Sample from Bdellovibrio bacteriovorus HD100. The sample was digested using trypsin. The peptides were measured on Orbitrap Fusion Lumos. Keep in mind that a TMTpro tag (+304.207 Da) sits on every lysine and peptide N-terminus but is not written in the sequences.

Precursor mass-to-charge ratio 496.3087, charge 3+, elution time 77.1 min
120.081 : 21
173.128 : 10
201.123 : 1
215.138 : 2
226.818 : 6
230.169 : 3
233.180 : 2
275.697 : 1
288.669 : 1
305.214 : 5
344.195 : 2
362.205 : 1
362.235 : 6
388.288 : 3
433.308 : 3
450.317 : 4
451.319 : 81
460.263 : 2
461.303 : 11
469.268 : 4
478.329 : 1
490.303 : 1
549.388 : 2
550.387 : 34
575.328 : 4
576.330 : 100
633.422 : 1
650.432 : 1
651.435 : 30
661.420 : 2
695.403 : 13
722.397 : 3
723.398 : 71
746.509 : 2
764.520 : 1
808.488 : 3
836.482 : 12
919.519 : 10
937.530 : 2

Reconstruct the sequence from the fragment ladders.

The neutral mass calculated from the precursor m/z 496.3087 and charge 3+ is 1485.904 Da.

y series, C-terminal end first, starting from the mass of water plus a proton (19.018):
y1 451.319: +432.301 = K(+304.21)
y2 550.387: +99.068 = V
y3 651.435: +101.048 = T
y4 764.520: +113.085 = L/I
From the final y ion to the whole peptide (MH+): 722.39 = a gap of unknown composition

b series, N-terminal end first, starting from the mass of a proton (1.007):
b1 362.235: +361.228 = G with the terminal +304.21
b2 461.303: +99.068 = V
b3 576.330: +115.027 = D
b4 723.398: +147.068 = F
b5 836.482: +113.084 = L/I
b6 937.530: +101.048 = T
Taking water and the last b ion from MH+ leaves 531.37 = possibly K(+304.21) + V (order not shown)

Match = GVDFLTVK, mass (calc.) = 1485.905 Da. The ladders do not distinguish L from I.

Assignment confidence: very high, 99%
Peaks accounted for:
120.081 → immonium F
173.128 → int(TV-CO)
201.123 → int(TV)
215.138 → int(LT)
275.697 → y2^2
305.214 → whole tag
344.195 → int(FLT-H2O)
362.205 → int(FLT)
362.235 → b1
433.308 → a2
451.319 → y1
461.303 → b2
490.303 → prec-H2O^3
550.387 → y2
576.330 → b3
633.422 → y3-H2O
651.435 → y3
695.403 → a4
723.398 → b4
746.509 → y4-H2O
764.520 → y4
808.488 → a5
836.482 → b5
919.519 → b6-H2O
937.530 → b6